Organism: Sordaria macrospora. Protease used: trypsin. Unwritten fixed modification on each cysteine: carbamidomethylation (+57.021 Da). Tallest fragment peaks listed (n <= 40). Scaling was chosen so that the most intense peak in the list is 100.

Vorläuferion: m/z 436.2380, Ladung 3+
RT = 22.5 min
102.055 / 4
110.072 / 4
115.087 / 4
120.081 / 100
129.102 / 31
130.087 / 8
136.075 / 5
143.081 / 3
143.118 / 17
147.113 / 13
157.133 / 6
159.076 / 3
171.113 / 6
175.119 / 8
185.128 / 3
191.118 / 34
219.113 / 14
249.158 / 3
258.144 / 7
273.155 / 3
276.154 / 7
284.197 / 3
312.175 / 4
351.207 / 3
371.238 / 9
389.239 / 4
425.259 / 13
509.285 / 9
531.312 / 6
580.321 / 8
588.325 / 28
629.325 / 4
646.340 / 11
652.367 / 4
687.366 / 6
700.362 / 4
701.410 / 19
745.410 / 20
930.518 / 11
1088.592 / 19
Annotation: y1+ at 147.113, y2+ at 276.154, y3+ at 389.239, y5+ at 531.312, y6+ at 646.340, y7+ at 745.410, y9+ at 930.518, y10++ at 509.285, y11+ at 1088.592, y12++ at 580.321, b2+ at 219.113, y1-H2O+ at 129.102, y1-NH3+ at 130.087, y2-H2O+ at 258.144, a2+ at 191.118, internal AA-CO at 115.087, internal AA at 143.081, internal AL-CO at 157.133, internal AS at 159.076, internal AL at 185.128, internal SGK at 273.155, imm. E at 102.055, imm. F at 120.081
Possible sequences: {"FAASGKVDAALEK": "99%"}
PTMs: none; Share of listed intensity explained: 70%; Bond coverage: 10 of 12